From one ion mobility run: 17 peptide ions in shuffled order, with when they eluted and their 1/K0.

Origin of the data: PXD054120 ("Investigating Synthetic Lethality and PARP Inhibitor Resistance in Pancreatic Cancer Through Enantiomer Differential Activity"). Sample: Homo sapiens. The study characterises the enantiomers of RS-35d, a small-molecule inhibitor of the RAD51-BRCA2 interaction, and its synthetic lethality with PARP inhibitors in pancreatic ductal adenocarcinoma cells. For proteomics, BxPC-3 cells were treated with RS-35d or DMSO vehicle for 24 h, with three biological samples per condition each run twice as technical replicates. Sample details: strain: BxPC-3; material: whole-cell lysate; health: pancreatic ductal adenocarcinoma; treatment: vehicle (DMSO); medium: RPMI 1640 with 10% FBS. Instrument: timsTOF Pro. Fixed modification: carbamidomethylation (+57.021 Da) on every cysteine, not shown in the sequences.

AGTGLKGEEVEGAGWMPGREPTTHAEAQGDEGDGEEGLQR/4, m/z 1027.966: 27.3 min, 1/K0 1.094
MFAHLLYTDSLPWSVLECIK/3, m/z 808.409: 56.4 min, 1/K0 0.926
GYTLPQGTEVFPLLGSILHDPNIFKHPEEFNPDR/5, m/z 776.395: 55.1 min, 1/K0 0.981
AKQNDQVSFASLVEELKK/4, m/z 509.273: 38.5 min, 1/K0 0.789
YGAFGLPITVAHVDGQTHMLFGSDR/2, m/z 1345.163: 44.7 min, 1/K0 1.311
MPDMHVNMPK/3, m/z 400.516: 25.6 min, 1/K0 0.745
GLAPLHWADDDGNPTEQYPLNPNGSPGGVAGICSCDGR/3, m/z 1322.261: 42.0 min, 1/K0 1.075
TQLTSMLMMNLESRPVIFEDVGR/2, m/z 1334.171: 52.5 min, 1/K0 1.396
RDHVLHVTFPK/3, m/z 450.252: 19.5 min, 1/K0 0.799
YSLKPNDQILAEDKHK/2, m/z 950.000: 20.1 min, 1/K0 1.081
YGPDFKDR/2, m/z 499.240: 16.4 min, 1/K0 0.800
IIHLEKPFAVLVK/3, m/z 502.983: 34.8 min, 1/K0 0.859
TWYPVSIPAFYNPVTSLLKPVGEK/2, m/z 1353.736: 57.2 min, 1/K0 1.372
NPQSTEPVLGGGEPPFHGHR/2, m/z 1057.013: 22.4 min, 1/K0 1.141
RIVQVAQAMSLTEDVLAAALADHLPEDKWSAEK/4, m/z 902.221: 55.9 min, 1/K0 1.063
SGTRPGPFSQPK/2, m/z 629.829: 14.1 min, 1/K0 0.897
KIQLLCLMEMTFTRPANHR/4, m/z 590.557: 43.6 min, 1/K0 0.800